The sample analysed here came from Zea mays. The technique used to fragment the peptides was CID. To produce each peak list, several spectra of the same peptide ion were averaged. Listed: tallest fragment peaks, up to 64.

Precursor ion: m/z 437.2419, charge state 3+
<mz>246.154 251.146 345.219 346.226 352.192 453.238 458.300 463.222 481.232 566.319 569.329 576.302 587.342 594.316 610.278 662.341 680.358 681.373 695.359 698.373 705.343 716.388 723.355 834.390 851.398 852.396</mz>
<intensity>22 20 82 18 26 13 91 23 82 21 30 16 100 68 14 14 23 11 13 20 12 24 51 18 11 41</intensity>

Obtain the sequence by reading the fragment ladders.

At charge 3+, a precursor m/z of 437.2419 gives a neutral mass of 1308.704 Da.

The y series goes from the C-terminus, and its starting value is water plus a proton (19.018):
y2 246.154: +227.136 = tentatively A + R, or L/I + N, or Q + V, order unknown
y3 345.219: +99.065 = V
y4 458.300: +113.081 = L/I
y5 587.342: +129.042 = E
y6 716.388: +129.046 = E
From the final y ion to the full peptide (MH+): 593.32 = a gap of unknown composition

b series, read from the N-terminus, beginning at a proton (1.007):
b2 251.146: +250.139 = tentatively H + L/I, order unknown
b3 352.192: +101.046 = T
b4 481.232: +129.040 = E
b5 594.316: +113.084 = L/I
b6 723.355: +129.039 = E
b7 852.396: +129.041 = E

Reading, N- to C-terminus: [250.139]TELEELV[227.136] (unresolved stretches are given as masses). Read L as L or I.

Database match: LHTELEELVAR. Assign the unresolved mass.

250.139 = LH (calculated 250.143)
227.136 = AR (calculated 227.138)
Calculated mass 1308.704 Da; observed 1308.704 Da.

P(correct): 0.98
Annotation: 246.154 = y2 +AR; 345.219 = y3 +V; 458.300 = y4 +L; 587.342 = y5 +E; 716.388 = y6 +E; 251.146 = b2 +LH; 352.192 = b3 +T; 481.232 = b4 +E; 594.316 = b5 +L; 723.355 = b6 +E; 852.396 = b7 +E; 569.329 = y5-H2O; 698.373 = y6-H2O; 463.222 = b4-H2O; 576.302 = b5-H2O; 705.343 = b6-H2O; 834.390 = b7-H2O; 453.238 = a4; 566.319 = a5; 695.359 = a6; 346.226 = y3 isotope